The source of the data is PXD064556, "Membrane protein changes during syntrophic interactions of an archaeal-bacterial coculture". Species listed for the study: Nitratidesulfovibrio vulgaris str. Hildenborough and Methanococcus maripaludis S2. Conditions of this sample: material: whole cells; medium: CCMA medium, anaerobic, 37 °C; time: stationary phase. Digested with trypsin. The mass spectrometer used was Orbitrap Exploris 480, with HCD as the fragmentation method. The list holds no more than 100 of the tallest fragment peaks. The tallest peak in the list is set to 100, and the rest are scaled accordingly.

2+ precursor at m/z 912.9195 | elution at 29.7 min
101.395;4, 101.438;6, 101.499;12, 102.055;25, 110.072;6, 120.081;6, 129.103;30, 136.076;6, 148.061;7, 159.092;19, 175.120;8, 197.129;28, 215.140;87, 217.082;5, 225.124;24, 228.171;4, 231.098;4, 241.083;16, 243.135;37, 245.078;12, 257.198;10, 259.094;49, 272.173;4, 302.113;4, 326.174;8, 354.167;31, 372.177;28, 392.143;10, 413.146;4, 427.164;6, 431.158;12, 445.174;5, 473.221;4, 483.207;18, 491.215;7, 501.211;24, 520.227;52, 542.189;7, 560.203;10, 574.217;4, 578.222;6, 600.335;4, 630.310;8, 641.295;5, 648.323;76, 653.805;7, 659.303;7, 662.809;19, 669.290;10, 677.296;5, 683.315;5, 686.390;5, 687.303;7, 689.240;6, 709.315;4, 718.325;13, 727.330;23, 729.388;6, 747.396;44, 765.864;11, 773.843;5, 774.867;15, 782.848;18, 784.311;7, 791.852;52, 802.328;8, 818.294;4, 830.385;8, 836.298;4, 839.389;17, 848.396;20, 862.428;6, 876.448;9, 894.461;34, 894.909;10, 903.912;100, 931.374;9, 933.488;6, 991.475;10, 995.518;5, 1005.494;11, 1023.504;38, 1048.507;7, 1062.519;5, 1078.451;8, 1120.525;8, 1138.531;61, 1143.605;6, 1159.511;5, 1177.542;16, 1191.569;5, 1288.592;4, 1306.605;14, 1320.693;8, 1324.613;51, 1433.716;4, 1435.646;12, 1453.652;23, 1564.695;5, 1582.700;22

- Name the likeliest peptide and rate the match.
  EIEEWDEFVKKDEE - 99%

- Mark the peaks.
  {"a1": 102.055, "immonium F": 120.081, "y1": 148.061, "immonium W": 159.092, "a2": 215.140, "int. DE-28": 217.082, "b2-18": 225.124, "int. VK": 228.171, "b2": 243.135, "int. DE": 245.078, "int. KK": 257.198, "y2-18": 259.094, "int. WD": 302.113, "b3-18": 354.167, "b3": 372.177, "int. EWD-18": 413.146, "int. EEW-18": 427.164, "int. EWD": 431.158, "int. EEW": 445.174, "b4-18": 483.207, "int. DEFV": 491.215, "y4": 520.227, "int. EEWD": 560.203, "y5-18": 630.310, "y5": 648.323, "y10-18^2+": 653.805, "a5": 659.303, "y10^2+": 662.809, "b5-18": 669.290, "b5": 687.303, "y11-18^2+": 718.325, "y11^2+": 727.330, "y6-18": 729.388, "y6": 747.396, "b12-18^2+": 765.864, "b12^2+": 774.867, "y12-18^2+": 782.848, "b6-18": 784.311, "y12^2+": 791.852, "b6": 802.328, "b13-18^2+": 830.385, "b13^2+": 839.389, "y13^2+": 848.396, "y7-18": 876.448, "y7": 894.461, "parent-18^2+": 903.912, "b7": 931.374, "y8-18": 1005.494, "y8": 1023.504, "b8": 1078.451, "y9-18": 1120.525, "y9": 1138.531, "y10-18": 1306.605, "y10": 1324.613, "y11-18": 1435.646, "y11": 1453.652, "y12-18": 1564.695, "y12": 1582.700}

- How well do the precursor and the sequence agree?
  That is an error of +7.8 ppm, since the calculated m/z is 912.9123.